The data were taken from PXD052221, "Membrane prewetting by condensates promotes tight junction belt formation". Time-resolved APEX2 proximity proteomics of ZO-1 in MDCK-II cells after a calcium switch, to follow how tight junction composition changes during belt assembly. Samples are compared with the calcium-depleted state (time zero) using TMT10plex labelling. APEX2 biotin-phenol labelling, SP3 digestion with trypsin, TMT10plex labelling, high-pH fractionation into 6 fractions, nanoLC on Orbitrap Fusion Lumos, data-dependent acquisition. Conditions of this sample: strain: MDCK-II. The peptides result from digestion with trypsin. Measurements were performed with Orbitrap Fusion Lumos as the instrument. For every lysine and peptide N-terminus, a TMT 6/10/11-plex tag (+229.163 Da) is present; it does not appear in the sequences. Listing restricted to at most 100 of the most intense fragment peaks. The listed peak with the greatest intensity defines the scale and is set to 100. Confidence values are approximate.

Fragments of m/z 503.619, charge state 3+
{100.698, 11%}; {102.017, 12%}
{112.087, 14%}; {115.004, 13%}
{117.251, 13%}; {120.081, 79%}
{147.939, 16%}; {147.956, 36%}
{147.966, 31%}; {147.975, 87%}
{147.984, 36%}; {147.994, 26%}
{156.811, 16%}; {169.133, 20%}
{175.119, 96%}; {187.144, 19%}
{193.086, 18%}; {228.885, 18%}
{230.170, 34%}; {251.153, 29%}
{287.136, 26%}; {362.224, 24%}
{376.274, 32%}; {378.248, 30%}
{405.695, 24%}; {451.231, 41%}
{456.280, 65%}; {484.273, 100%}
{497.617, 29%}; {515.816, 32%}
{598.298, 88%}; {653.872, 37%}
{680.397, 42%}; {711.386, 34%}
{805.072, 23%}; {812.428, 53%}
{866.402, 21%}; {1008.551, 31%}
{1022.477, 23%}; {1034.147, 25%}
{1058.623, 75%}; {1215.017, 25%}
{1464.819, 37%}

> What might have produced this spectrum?
1) DRPVTLFFER | 0.99

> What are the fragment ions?
112.087 imm(R-NH3)
120.081 imm(F)
175.119 y1
230.170 whole tag
251.153 b2(2+)
287.136 y2-NH3
451.231 y3
456.280 b6(2+)
484.273 b2-NH3
497.617 p-H2O(3+)
598.298 y4
680.397 b4-NH3
711.386 y5
812.428 y6
1008.551 y8
1058.623 b7

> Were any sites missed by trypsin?
Count: 0.